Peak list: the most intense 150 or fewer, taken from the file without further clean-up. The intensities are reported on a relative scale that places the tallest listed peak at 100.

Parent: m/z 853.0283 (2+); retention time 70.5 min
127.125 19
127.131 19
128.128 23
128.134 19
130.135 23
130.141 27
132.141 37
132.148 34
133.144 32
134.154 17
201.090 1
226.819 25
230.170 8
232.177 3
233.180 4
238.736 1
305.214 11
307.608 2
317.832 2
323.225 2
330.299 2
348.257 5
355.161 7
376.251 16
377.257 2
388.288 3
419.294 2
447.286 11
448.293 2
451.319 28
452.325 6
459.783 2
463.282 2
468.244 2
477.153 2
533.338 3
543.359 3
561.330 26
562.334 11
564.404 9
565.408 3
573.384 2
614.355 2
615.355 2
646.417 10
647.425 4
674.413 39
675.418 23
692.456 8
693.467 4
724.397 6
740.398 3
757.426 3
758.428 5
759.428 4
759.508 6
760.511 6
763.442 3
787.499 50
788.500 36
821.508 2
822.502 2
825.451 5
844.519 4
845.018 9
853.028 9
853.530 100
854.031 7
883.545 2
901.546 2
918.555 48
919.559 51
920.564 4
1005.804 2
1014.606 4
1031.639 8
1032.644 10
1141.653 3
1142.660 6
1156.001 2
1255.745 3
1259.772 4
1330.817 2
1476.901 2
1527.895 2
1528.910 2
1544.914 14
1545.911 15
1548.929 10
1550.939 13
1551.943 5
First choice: [TMTpro]-AANLLPEQIK[TMTpro]
Estimated probability: 99%
Chemical formula: C65[13C]14H135N15[15N]4O21
Monoisotopic mass: 1704.0431 Da
Cleavages seen: 9 of 9
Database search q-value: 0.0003
Stretches of unproven order: none
Matched peaks: y1 = 451.319 | y2 = 564.404 | y3 = 692.456 | y4 = 821.508 | y5 = 918.555 | y5²⁺ = 459.783 | y6 = 1031.639 | b1 = 376.251 | b2 = 447.286 | b3 = 561.330 | b4 = 674.413 | b5 = 787.499 | b8 = 1141.653 | y6-NH3 = 1014.606 | a1 = 348.257 | a2 = 419.294 | a3 = 533.338 | a4 = 646.417 | a5 = 759.508 | prec-NH3²⁺ = 844.519 | prec²⁺ = 853.028 | PEQ internal = 355.161 | LPEQ internal = 468.244 | intact tag = 305.214 | reporter ion = 127.125 | reporter ion = 127.131 | reporter ion = 128.128 | reporter ion = 128.134 | reporter ion = 130.135 | reporter ion = 130.141 | reporter ion = 132.141 | reporter ion = 132.148 | reporter ion = 133.144 | reporter ion = 134.154 | b1+i = 377.257 | b2+i = 448.293 | y1+i = 452.325 | b3+i = 562.334 | y2+i = 565.408 | a4+i = 647.425 | b4+i = 675.418 | a5+i = 760.511 | b5+i = 788.500 | y5+i = 919.559 | y5+2i = 920.564 | y6+i = 1032.644

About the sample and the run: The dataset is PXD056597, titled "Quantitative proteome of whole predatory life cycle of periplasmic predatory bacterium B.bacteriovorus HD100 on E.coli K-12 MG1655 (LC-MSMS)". The analysed material came from Bdellovibrio bacteriovorus HD100. Digestion was done with trypsin. Mass spectrometer used: Orbitrap Fusion Lumos.